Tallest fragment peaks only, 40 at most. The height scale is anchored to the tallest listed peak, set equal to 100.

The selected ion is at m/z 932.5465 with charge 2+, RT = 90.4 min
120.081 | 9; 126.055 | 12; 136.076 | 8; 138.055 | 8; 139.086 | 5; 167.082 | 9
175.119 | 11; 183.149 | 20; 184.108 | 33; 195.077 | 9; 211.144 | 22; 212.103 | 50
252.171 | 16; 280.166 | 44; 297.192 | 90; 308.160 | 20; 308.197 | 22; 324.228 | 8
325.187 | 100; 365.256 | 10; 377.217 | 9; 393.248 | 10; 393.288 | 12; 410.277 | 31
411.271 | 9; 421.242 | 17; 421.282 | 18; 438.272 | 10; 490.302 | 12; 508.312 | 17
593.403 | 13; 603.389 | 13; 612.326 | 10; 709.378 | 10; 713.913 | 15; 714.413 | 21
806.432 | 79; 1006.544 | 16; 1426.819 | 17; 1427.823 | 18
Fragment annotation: 175.119 y(1), 183.149 int. PL-CO, 184.108 a(2), 211.144 int. PL, 212.103 b(2), 297.192 a(3), 308.197 int. IPP, 324.228 int. PLI, 325.187 b(3), 410.277 a(4), 421.282 int. PLIP, 438.272 b(4), 508.312 int. PPLLS, 612.326 y(5), 709.378 y(6), 713.913 y(13)++, 714.413 y(13)++ M+1, 806.432 y(7), 1006.544 y(9), 1426.819 y(13), 1427.823 y(13) M+1
Call: [+57.0215]-GPLIPPLLSLPPPPWGR
Certainty: moderate, 70%
Measured neutral mass: 1863.078 Da

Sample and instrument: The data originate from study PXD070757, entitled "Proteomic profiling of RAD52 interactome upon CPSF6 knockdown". The material is from Homo sapiens. Conditions of this sample: strain: HEK293T; material: cells; treatment: RAD52-FLAG bait; extract: anti-FLAG immunoprecipitation. Protein digestion was performed with trypsin. Mass spectrometer Q Exactive, fragmentation HCD.